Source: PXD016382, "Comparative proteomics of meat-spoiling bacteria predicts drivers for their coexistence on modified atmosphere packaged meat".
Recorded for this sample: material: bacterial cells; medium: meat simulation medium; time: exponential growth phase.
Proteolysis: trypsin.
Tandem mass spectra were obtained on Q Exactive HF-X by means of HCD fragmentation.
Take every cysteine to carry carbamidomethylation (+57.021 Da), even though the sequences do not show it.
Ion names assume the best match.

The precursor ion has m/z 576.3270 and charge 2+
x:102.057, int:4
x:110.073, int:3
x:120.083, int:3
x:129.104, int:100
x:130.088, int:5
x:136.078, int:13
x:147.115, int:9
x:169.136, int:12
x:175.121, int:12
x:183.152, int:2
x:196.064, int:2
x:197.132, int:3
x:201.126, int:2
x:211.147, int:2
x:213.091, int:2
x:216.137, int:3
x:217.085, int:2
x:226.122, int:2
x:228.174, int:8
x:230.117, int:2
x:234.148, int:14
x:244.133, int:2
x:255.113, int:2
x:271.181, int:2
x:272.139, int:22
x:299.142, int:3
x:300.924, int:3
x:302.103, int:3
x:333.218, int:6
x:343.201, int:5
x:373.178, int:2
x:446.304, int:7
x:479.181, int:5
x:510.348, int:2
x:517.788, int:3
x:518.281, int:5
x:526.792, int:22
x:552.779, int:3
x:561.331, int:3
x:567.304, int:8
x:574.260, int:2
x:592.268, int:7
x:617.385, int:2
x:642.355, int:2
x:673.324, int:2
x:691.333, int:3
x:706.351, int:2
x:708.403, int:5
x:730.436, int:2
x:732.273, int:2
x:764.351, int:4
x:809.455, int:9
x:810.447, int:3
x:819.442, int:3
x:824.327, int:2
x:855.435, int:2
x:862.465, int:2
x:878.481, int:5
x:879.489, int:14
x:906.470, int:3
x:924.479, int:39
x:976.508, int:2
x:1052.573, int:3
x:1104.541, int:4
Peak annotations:
y1: 147.115
y2: 234.148
y3: 333.218
y4: 446.304
y5: 561.331
y6: 708.403
y7: 809.455
y8: 924.479
y9: 1052.573
y9(2+): 526.792
b2: 228.174
b3: 343.201
b6: 706.351
b7: 819.442
y1-H2O: 129.104
y1-NH3: 130.088
y2-H2O: 216.137
y8-H2O: 906.470
y9-H2O(2+): 517.788
y9-NH3(2+): 518.281
b2-NH3: 211.147
DTFD internal: 479.181
imm F: 120.083
Sequence: VKDTFDLVSK (99%)
Mods: none; Calculated mass: 1150.6234 Da; Bonds covered: 9 of 9; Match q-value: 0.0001; Organism: Carnobacterium maltaromaticum; Order not shown by the fragments: none